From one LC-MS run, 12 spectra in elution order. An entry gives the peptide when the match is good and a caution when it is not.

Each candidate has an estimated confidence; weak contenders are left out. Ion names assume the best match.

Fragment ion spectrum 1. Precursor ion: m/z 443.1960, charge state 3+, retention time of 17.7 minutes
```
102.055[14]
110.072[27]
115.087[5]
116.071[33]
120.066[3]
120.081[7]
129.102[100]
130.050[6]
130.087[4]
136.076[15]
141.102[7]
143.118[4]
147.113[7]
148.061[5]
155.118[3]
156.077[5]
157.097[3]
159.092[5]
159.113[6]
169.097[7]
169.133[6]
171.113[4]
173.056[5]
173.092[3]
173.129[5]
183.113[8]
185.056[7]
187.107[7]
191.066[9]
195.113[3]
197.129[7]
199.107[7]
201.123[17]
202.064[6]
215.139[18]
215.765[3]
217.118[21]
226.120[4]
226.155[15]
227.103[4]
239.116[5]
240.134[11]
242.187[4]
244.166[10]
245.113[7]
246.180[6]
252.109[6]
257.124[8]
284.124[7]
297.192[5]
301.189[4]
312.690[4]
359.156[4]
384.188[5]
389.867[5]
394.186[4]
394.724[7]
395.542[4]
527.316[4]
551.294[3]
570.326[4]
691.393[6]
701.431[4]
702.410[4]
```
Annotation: y1 at 120.066; y2 at 257.124; y3 at 394.186; y1-H2O at 102.055; y2-H2O at 239.116; Imm-H at 110.072; Imm-W at 159.092
Proposed sequence: DDM(ox)EKIWHHT
Assignment confidence: 80%
Measured neutral mass: 1326.566 Da

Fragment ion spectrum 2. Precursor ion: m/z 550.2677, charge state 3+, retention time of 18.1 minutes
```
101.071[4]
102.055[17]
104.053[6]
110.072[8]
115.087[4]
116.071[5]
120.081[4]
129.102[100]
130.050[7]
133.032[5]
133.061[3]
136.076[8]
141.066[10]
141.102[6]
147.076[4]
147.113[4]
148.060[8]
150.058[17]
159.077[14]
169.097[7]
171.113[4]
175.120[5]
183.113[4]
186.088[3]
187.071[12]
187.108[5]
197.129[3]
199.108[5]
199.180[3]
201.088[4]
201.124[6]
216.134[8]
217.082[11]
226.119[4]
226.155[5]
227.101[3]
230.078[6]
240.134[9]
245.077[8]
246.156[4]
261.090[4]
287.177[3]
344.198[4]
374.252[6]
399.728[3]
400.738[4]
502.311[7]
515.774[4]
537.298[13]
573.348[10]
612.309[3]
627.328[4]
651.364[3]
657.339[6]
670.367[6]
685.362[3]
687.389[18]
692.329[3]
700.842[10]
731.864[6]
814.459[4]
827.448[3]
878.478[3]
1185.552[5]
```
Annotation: y1 at 150.058; y12 2+ at 731.864; b2 at 187.071; b6 at 685.362; b7 2+ at 399.728; y2-H2O at 261.090; a2 at 159.077; Imm-E at 102.055; Imm-M at 104.053
Proposed sequence: GEVDRKLAEKDEEM
Assignment confidence: 90%
Elemental formula: C67H113N19O27S; Measured neutral mass: 1647.781 Da
Further peaks fit a co-eluting peptide: SKNDETVRQLNDINAQKAR [z=4] - y1 at 175.120; b2 at 216.134; y2 at 246.156; y3 at 374.252; y4 at 502.311; y5 at 573.348; y6 at 687.389

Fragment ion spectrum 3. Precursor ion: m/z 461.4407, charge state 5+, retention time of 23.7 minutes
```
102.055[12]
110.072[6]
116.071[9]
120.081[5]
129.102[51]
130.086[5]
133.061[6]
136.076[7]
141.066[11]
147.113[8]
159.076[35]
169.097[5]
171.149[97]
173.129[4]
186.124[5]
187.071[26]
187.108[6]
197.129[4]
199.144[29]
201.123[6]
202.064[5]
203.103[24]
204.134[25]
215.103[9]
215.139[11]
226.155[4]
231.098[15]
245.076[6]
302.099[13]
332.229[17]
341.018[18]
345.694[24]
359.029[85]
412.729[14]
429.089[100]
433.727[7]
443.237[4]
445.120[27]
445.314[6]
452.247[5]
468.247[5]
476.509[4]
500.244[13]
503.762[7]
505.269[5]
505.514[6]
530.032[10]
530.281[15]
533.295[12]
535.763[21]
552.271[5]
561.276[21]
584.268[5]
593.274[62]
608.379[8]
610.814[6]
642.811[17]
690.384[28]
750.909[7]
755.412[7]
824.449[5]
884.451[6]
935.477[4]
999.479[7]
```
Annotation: b2 at 187.071; a2 at 159.076; Imm-E at 102.055
Proposed sequence: GEVDRKLAEKDEEMEQIKR
Assignment confidence: 60%
Measured neutral mass: 2302.167 Da
Further peaks fit a co-eluting peptide: VVDADEM(ox)YLKGK [z=3] - y1 at 147.113; b2 at 199.144; y2 at 204.134; y3 at 332.229; y4 at 445.314; y5 at 608.379; y6 at 755.412; y7 at 884.451; y8 at 999.479

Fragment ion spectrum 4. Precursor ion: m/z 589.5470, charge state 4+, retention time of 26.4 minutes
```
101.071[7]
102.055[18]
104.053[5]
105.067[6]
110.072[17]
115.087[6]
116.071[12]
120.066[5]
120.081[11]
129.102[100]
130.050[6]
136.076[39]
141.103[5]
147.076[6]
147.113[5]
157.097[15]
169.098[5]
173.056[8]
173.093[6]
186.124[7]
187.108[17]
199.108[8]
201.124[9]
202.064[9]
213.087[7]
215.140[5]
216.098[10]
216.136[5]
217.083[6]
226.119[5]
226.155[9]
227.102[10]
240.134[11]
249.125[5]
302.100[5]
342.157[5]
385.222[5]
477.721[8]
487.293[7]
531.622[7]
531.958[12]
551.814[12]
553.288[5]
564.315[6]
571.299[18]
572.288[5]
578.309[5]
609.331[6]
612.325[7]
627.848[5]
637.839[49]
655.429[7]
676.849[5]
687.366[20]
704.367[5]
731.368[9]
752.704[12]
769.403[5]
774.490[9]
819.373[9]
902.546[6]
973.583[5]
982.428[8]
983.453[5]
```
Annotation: y1 at 120.066; y7 at 774.490; y8 at 902.546; y9 at 973.583; y9 2+ at 487.293; y10 2+ at 551.814; y11 2+ at 609.331; y12 2+ at 637.839; y13 2+ at 687.366; y21 3+ at 752.704; b2 at 157.097; b8 at 819.373; b9 at 982.428; y1-H2O at 102.055; y2-H2O at 215.140; b3-CH4SO at 240.134; a2 at 129.102; internal GD at 173.056; internal QS at 216.098; internal SK at 216.136; internal GDE at 302.100; Imm-Q at 101.071; Imm-M at 104.053; Imm-Y at 136.076
Proposed sequence: VGM(ox)GQKDSYVGDEAQSKRGILT
Assignment confidence: 99%
Elemental formula: C98H163N29O36S; Measured neutral mass: 2354.159 Da

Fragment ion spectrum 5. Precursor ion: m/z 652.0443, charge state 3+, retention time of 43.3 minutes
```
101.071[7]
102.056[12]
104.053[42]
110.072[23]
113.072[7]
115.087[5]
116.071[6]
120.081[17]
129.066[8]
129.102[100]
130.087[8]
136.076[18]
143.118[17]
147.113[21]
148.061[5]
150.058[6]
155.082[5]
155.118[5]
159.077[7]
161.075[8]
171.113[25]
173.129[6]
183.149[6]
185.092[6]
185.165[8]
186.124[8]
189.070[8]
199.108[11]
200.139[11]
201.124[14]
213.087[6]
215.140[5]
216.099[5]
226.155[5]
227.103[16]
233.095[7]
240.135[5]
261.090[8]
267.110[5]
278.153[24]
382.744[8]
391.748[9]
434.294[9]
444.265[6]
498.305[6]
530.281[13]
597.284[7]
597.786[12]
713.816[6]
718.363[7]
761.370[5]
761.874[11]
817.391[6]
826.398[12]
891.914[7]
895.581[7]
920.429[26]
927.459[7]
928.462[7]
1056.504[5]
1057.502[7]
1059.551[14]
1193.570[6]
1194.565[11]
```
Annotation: y1 at 150.058; y10 at 1059.551; y10 2+ at 530.281; b2 at 129.066; b6 at 498.305; b9 2+ at 391.748; b10 at 895.581; y2-H2O at 189.070; b9-H2O 2+ at 382.744; a2 at 101.071; Imm-E at 102.056; Imm-M at 104.053
Proposed sequence: GAAKAVGKVIPELNGKLTGM
Assignment confidence: 90%
Elemental formula: C86H152N24O25S; Measured neutral mass: 1953.111 Da

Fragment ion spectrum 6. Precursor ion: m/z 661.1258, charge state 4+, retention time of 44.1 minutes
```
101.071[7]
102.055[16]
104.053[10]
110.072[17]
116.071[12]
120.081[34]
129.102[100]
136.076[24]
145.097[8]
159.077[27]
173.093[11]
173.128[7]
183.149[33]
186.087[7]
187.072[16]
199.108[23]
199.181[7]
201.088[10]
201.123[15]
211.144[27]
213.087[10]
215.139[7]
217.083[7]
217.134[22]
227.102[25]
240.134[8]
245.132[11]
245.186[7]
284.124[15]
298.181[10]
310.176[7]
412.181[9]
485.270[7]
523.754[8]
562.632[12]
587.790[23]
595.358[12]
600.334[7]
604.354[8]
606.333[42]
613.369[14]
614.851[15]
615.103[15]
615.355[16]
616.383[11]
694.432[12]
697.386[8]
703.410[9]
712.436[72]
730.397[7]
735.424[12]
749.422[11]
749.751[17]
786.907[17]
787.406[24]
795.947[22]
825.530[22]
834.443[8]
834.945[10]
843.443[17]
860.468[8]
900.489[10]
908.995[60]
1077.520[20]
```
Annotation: y2 at 245.186; y12 2+ at 703.410; y14 2+ at 795.947; y15 2+ at 860.468; y16 2+ at 908.995; y16 3+ at 606.333; b6 at 613.369; b7 at 712.436; y16-NH3 2+ at 900.489; b2-NH3 at 211.144; b6-H2O at 595.358; b6-H2O 2+ at 298.181; b7-H2O at 694.432; internal PEG at 284.124; internal PEGQ at 412.181; Imm-Q at 101.071; Imm-E at 102.055; Imm-F at 120.081
Proposed sequence: KVLNASVIPEGQFIDNKKASEKLL
Assignment confidence: 90%
Elemental formula: C119H201N31O36; Measured neutral mass: 2640.474 Da

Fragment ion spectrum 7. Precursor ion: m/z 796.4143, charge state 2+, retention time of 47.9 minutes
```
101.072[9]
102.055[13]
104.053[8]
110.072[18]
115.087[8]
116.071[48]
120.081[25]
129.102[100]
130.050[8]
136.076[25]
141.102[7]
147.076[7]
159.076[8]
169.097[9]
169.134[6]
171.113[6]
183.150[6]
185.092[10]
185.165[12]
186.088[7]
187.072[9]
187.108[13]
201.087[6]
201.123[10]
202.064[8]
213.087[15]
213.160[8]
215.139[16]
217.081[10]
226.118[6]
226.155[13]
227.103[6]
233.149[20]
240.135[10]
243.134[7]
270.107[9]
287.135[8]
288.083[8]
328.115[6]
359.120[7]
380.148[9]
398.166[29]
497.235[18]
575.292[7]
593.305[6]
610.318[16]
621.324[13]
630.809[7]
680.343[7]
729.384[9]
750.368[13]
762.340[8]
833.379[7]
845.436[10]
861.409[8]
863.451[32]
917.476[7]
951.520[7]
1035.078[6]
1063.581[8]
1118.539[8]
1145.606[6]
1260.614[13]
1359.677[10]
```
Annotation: y2 at 233.149; y7 at 729.384; b2 at 243.134; b5 at 621.324; b6 at 750.368; b7 at 863.451; b11 at 1260.614; b11 2+ at 630.809; b12 at 1359.677; b12 2+ at 680.343; y1-H2O at 102.055; b7-H2O at 845.436; a2 at 215.139; internal PDG at 270.107; internal SYE at 380.148; internal PDGQ at 398.166; internal PDGQV at 497.235; internal PDGQVI at 610.318; Imm-Q at 101.072; Imm-Y at 136.076
Proposed sequence: LEKSYELPDGQVIT
Assignment confidence: 90%
Elemental formula: C71H114N16O25; Measured neutral mass: 1590.814 Da

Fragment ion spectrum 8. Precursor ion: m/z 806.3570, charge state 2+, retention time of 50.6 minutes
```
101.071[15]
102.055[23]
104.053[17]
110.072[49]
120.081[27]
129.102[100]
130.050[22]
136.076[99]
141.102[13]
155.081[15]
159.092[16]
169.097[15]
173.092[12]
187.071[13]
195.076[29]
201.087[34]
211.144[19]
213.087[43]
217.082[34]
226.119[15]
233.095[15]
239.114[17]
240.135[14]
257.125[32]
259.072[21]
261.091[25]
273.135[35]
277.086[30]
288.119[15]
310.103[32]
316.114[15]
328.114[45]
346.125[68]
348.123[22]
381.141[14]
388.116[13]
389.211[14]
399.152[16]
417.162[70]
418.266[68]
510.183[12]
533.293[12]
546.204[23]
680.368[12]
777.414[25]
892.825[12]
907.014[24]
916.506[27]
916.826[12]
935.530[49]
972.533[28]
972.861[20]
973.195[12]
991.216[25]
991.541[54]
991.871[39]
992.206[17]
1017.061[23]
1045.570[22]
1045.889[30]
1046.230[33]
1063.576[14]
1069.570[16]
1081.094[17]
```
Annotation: y2 at 257.125; y1-H2O at 102.055; y2-H2O at 239.114; a2 at 273.135; Imm-M at 104.053; Imm-H at 110.072; Imm-W at 159.092
Proposed sequence: NWDDMEKIWHHT
Assignment confidence: 40%
Measured neutral mass: 1610.699 Da

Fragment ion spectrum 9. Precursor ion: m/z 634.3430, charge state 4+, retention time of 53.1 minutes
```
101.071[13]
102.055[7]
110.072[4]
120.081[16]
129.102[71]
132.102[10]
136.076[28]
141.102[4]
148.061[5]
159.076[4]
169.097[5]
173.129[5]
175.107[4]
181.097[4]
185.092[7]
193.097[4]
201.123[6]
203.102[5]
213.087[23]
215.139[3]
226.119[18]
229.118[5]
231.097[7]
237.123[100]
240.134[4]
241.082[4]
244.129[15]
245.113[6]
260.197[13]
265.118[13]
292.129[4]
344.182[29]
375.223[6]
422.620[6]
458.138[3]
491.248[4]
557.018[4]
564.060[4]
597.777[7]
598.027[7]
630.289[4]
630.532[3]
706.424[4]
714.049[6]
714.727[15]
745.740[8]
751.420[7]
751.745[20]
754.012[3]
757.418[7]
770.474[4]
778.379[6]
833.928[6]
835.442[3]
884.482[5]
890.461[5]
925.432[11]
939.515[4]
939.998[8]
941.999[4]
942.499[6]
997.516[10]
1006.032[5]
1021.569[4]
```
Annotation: y1 at 132.102; y2 at 260.197; y3 at 375.223; y12 2+ at 706.424; y18 3+ at 714.727; y19 3+ at 757.418; b2 at 265.118; a2 at 237.123; Imm-Q at 101.071; Imm-E at 102.055; Imm-Y at 136.076
Proposed sequence: TYQTEEDKKNVVRLQDLVDKL
Assignment confidence: 90%
Elemental formula: C110H184N30O38; Measured neutral mass: 2533.343 Da

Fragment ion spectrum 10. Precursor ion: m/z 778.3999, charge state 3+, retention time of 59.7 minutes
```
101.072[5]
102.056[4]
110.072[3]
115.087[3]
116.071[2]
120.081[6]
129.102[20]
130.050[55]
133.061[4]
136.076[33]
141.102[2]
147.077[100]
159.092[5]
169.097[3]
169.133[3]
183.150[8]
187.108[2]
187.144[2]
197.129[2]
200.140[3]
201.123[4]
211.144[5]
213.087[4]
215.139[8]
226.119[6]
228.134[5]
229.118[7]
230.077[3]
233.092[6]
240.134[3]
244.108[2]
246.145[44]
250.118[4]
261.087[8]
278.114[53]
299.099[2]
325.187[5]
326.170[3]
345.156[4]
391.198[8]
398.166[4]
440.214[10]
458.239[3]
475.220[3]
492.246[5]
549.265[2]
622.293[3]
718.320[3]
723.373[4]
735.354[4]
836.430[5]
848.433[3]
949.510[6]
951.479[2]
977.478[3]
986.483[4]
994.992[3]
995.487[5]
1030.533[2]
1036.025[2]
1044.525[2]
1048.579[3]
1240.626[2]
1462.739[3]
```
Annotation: y1 at 147.077; y2 at 246.145; y9 at 986.483; b2 at 278.114; b3 at 391.198; b4 at 492.246; b5 at 549.265; b6 at 735.354; b7 at 848.433; b8 at 977.478; b12 at 1462.739; b16 2+ at 951.479; b17 2+ at 994.992; b18 2+ at 1044.525; y1-NH3 at 130.050; y2-H2O at 228.134; y2-NH3 at 229.118; b2-NH3 at 261.087; b4-NH3 at 475.220; b6-NH3 at 718.320; a2 at 250.118; internal SV-H2O at 169.097; internal PL-CO at 183.150; internal SV at 187.108; internal IT-CO at 187.144; internal IT-H2O at 197.129; internal PL at 211.144; internal DP at 213.087; internal IT at 215.139; internal ND at 230.077; internal GW at 244.108; internal PLN at 325.187; internal DPL at 326.170; internal TGW at 345.156; internal DPLN at 440.214; internal ITGW at 458.239; Imm-Q at 101.072; Imm-E at 102.056; Imm-Y at 136.076; Imm-W at 159.092; b17 2+ isotope at 995.487
Proposed sequence: YNITGWLEKNKDPLNDSVVQ
Assignment confidence: 99%
Elemental formula: C104H161N27O34; Measured neutral mass: 2332.178 Da

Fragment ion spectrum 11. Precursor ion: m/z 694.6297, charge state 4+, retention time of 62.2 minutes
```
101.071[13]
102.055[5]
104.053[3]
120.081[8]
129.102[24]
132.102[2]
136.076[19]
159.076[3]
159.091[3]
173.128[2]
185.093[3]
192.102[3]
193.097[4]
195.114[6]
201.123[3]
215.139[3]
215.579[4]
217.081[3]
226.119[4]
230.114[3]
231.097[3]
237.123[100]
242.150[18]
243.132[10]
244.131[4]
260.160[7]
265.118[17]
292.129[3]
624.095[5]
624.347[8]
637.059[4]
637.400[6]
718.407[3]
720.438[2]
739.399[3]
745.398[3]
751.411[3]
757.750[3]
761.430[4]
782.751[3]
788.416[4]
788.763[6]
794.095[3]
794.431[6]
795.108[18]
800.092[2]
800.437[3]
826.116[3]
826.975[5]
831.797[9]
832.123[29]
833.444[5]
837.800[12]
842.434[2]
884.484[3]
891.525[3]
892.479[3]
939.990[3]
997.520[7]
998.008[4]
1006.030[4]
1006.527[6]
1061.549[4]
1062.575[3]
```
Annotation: y1 at 132.102; y2 at 260.160; y12 2+ at 720.438; y14 2+ at 826.975; y16 3+ at 637.059; y18 3+ at 718.407; y19 3+ at 761.430; y20 3+ at 795.108; y21 3+ at 837.800; b2 at 265.118; y2-H2O at 242.150; y2-NH3 at 243.132; a2 at 237.123; internal QT at 230.114; internal TE at 231.097; internal DK at 244.131; internal YQ at 292.129; Imm-Q at 101.071; Imm-E at 102.055; Imm-Y at 136.076
Proposed sequence: TYQTEEDKKNVVRLQDLVDKLQL
Assignment confidence: 90%
Elemental formula: C121H203N33O41; Measured neutral mass: 2774.490 Da

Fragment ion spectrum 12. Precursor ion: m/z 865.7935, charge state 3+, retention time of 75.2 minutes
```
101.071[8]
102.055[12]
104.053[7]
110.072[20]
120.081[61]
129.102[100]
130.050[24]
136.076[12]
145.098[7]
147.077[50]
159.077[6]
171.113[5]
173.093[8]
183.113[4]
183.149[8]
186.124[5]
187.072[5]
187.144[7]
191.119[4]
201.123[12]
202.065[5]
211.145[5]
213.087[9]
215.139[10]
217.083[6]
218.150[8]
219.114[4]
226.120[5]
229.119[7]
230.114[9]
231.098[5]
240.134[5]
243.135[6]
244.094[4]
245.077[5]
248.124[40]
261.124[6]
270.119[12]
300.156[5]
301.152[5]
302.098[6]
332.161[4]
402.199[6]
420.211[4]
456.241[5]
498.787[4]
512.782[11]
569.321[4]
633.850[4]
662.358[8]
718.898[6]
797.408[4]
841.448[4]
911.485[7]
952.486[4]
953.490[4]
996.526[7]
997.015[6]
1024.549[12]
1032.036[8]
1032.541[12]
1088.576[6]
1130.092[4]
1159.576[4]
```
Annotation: y1 at 147.077; y2 at 248.124; y4 at 420.211; y11 at 1159.576; b8 at 911.485; b8 2+ at 456.241; b9 at 1024.549; b9 2+ at 512.782; b10 2+ at 569.321; b11 2+ at 633.850; b12 2+ at 662.358; b13 2+ at 718.898; b18 2+ at 996.526; b19 2+ at 1032.036; b20 2+ at 1088.576; y1-NH3 at 130.050; y2-H2O at 230.114; y2-NH3 at 231.098; y3-H2O at 301.152; y4-H2O at 402.199; b2-NH3 at 211.145; b21-H2O 2+ at 1130.092; internal TA-CO at 145.098; internal EG-CO at 159.077; internal GI at 171.113; internal TA at 173.093; internal TV-H2O at 183.113; internal EG at 187.072; internal IT-CO at 187.144; internal TV at 201.123; internal IT at 215.139; internal IE at 243.135; internal IEG at 300.156; internal LMS at 332.161; Imm-Q at 101.071; Imm-E at 102.055; Imm-M at 104.053; Imm-H at 110.072; Imm-F at 120.081; b19 2+ isotope at 1032.541
Proposed sequence: KVIHDNFGIIEGLMSTVHAITATQ
Assignment confidence: 90%
Elemental formula: C115H187N31O35S; Measured neutral mass: 2594.359 Da

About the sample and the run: The sample is from Siniperca chuatsi. The study profiles the peptidome of Chouguiyu, a traditional fermented mandarin fish, after 0, 4 and 8 days of fermentation, with three samples per time point. It aims to identify ACE inhibitory peptides, their precursor proteins, and the microbes whose proteases may form them. Recorded for this sample: material: fermented fish (Chouguiyu); treatment: spontaneous fermentation; time: 8 days fermentation; extract: peptide extract (0.01 M HCl, ethanol deproteinised). The analysis was done without digesting the sample with a protease. How were the spectra acquired? On Q Exactive HF, using HCD.